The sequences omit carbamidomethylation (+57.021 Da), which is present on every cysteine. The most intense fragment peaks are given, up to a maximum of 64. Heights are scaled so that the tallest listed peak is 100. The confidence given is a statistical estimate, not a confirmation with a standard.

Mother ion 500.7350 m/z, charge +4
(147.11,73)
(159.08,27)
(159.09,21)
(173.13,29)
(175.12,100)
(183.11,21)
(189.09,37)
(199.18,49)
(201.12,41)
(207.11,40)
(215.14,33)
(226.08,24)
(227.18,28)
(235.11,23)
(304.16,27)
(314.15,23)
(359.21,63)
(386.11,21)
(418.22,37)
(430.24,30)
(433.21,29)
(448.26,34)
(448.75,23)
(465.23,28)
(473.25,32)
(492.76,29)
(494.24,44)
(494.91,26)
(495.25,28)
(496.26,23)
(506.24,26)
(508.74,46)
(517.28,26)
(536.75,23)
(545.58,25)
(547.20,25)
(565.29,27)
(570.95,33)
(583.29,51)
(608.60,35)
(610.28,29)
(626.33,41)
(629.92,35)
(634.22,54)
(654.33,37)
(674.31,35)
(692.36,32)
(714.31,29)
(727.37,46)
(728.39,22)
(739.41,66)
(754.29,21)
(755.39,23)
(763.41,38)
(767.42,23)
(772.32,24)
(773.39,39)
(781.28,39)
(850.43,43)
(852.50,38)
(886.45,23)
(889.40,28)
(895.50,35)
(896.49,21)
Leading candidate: MDHETASVLSSSSTHSAPR
Confidence: 0.90
Theoretical neutral mass: 1998.9065 Da | Bond coverage: 6 of 18 | Taxon: Homo sapiens | Order not shown by the fragments: M1-V8, S13-H15, S16-P18
Annotation:
y(1)	175.12
y(4)-NH3++	207.11
y(4)	430.24
y(9)++	465.23
y(10)++	508.74
y(11)++	565.29
b(7)-H2O	754.29
y(7)	755.39

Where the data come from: The study's record names Homo sapiens and Mus musculus. Protein cleavage by trypsin. Instrument: Q Exactive (fragmentation by HCD).